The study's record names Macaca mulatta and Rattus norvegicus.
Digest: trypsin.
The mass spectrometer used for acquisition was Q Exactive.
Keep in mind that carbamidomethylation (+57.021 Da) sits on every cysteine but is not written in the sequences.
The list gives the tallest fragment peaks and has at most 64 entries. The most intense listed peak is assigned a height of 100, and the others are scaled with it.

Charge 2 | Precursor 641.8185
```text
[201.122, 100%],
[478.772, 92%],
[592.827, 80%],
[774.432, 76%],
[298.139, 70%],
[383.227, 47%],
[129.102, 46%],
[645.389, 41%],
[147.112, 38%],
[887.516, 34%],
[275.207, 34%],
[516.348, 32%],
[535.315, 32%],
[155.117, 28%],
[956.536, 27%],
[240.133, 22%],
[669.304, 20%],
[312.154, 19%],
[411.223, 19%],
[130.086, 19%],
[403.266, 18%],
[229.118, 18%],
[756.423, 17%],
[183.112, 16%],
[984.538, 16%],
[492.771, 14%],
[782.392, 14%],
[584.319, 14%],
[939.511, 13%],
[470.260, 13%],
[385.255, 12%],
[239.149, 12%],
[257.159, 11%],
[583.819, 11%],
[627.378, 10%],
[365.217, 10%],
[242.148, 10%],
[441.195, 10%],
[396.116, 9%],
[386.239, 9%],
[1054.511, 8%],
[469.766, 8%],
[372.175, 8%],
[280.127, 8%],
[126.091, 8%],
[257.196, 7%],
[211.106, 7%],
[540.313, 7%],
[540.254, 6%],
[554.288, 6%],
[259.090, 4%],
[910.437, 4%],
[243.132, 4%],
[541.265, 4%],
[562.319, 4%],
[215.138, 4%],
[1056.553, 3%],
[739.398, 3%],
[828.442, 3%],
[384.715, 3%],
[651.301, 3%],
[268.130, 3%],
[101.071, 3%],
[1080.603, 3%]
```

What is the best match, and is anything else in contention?
DLS[+79.9663]LEEIQKK, probability 0.99

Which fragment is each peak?
101.071 immonium Q
129.102 y1-H2O
130.086 y1-NH3
147.112 y1
201.122 a2
211.106 b2-H2O
215.138 internal LE-CO
229.118 b2
242.148 internal IQ
243.132 internal LE
257.159 internal QK
257.196 y2-H2O
259.090 internal EE
275.207 y2
298.139 b3-H3PO4
372.175 internal LEE
385.255 y3-H2O
386.239 y3-NH3
396.116 b3
403.266 y3
411.223 b4-H3PO4
478.772 y8-H3PO4^2+
516.348 y4
535.315 y9-H3PO4^2+
592.827 precursor-H3PO4^2+
627.378 y5-H2O
645.389 y5
669.304 b6-H3PO4
756.423 y6-H2O
774.432 y6
782.392 b7-H3PO4
887.516 y7
956.536 y8-H3PO4
1054.511 y8